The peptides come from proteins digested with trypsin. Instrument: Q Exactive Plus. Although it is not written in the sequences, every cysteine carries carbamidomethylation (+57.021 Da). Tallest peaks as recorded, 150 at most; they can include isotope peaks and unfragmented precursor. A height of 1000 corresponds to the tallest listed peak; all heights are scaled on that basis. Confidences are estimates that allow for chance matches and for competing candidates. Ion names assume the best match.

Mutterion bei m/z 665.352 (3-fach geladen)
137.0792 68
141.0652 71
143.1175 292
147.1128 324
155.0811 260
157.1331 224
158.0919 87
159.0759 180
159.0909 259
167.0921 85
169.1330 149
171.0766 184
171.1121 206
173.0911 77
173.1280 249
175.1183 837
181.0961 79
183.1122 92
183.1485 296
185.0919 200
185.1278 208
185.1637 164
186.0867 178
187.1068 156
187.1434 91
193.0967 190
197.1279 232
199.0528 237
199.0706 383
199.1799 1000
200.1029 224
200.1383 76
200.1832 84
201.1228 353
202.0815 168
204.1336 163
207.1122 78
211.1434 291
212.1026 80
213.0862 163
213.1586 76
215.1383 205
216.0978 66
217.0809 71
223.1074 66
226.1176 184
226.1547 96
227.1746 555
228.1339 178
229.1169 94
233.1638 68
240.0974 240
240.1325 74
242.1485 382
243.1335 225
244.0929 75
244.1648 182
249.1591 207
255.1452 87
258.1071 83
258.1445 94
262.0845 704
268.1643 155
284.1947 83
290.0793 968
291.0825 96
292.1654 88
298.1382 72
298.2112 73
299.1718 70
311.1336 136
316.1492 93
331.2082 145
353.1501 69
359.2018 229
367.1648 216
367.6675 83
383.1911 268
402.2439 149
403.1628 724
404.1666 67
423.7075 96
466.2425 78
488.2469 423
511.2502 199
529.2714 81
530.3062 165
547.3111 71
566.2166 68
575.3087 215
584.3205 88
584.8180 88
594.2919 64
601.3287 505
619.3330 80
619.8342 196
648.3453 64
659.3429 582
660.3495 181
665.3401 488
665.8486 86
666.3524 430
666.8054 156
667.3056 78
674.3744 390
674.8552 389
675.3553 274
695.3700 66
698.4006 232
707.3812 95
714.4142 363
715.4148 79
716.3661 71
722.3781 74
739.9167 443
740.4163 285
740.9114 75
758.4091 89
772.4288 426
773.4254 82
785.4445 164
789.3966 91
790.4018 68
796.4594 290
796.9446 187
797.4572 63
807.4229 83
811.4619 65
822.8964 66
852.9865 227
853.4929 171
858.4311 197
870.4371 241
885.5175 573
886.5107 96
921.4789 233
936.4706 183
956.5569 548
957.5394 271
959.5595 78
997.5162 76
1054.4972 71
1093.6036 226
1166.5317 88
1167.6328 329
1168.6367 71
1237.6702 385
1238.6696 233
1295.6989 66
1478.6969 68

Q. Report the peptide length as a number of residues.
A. Number of residues: 18.

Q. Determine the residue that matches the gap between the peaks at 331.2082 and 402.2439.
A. The distance between the peaks is 71.0357, which fits the residue mass of alanine (A), 71.0371.

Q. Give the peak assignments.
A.
m/z 175.12: y1 +R
m/z 331.21: y3 +GV
m/z 402.24: y4 +A
m/z 530.31: y5 +Q
m/z 659.34: y6 +E
m/z 772.43: y7 +L
m/z 885.52: y8 +L
m/z 956.56: y9 +A
m/z 1093.60: y10 +H
m/z 547.31: y10++
m/z 1237.67: y12 +GS
m/z 619.33: y12++
m/z 739.92: y14++ +LQ
m/z 796.46: y15++ +I
m/z 852.99: y16++ +L
m/z 290.08: b2 +CE
m/z 403.16: b3 +L
m/z 158.09: y1-NH3
m/z 674.86: y13-NH3++
m/z 511.25: b9-NH3++
m/z 262.08: a2
m/z 228.13: internal AGV
m/z 298.21: internal ALL
m/z 299.17: internal LQG
m/z 291.08: b2 isotope
m/z 404.17: b3 isotope
m/z 660.35: y6 isotope
m/z 675.36: y13-NH3++ isotope
m/z 740.42: y14++ isotope
m/z 740.91: y14++ 2nd isotope
m/z 773.43: y7 isotope
m/z 853.49: y16++ isotope
m/z 1238.67: y12 isotope

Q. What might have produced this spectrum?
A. CELILQGSHALLEQAGVR
Confidence: firm